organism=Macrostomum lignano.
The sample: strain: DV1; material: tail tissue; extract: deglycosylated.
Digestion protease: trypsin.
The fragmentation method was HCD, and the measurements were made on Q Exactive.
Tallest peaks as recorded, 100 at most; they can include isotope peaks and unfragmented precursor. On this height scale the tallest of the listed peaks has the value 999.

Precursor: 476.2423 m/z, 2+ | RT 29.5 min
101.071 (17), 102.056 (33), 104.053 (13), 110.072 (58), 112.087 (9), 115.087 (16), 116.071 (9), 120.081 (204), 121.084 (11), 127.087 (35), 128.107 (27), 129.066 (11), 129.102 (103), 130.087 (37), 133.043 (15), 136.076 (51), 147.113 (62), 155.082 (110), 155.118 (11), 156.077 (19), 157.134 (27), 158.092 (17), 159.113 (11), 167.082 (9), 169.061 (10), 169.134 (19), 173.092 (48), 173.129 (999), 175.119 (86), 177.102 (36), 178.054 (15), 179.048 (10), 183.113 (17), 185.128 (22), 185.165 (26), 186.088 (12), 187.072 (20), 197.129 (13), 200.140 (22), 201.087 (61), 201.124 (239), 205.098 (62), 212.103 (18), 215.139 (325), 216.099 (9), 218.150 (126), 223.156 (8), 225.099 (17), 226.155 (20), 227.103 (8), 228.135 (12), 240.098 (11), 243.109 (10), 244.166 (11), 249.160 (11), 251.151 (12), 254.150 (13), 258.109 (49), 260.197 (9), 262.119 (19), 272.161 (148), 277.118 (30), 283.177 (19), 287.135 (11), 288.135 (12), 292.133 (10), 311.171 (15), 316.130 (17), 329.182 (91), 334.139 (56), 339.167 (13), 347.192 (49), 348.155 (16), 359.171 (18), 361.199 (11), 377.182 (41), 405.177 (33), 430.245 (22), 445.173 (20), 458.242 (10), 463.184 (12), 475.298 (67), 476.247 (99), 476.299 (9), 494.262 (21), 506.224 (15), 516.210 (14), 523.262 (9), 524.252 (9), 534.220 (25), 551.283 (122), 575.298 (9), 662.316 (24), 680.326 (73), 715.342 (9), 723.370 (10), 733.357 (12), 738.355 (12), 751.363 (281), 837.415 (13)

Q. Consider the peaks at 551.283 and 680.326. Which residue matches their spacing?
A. Gap 129.043: glutamate (E), residue mass 129.043.

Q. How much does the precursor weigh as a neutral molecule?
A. It is 950.470 Da, since (m/z − 1.00728) × 2 gives that value.

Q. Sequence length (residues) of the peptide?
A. Residues: 9.

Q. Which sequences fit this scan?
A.
- SLAEGFEAK 99%

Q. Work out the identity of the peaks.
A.
173.129 → a2+
751.363 → y7+
201.124 → b2+
120.081 → imm(F)
272.161 → b3+
218.150 → y2+
551.283 → y5+
129.102 → y1-H2O+
476.247 → p++
329.182 → y3-H2O+
680.326 → y6+
205.098 → int(GF)
147.113 → y1+
201.087 → int(AE)
334.139 → int(EGF)
258.109 → int(AEG)
347.192 → y3+
173.092 → int(AE-CO)
130.087 → y1-NH3+
177.102 → int(GF-CO)
102.056 → imm(E)
405.177 → int(AEGF)
277.118 → int(FE)
157.134 → int(LA-CO)
662.316 → y6-H2O+
200.140 → y2-H2O+
185.128 → int(LA)
494.262 → y4+
187.072 → int(EG)
183.113 → b2-H2O+
316.130 → int(EGF-H2O)
348.155 → int(FEA)
254.150 → b3-H2O+
463.184 → int(EGFE)
733.357 → y7-H2O+
121.084 → imm(F) 13C
240.098 → int(AEG-H2O)
244.166 → a3+
169.061 → int(EG-H2O)

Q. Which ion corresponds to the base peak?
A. m/z 173.129 represents a2+, namely the first 2 residues (SL), charge 1+, minus CO.

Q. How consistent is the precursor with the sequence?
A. The computed m/z is 476.2427; the error is therefore -0.9 ppm.

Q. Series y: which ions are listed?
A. y1, y2, y3, y4, y5, y6 and y7.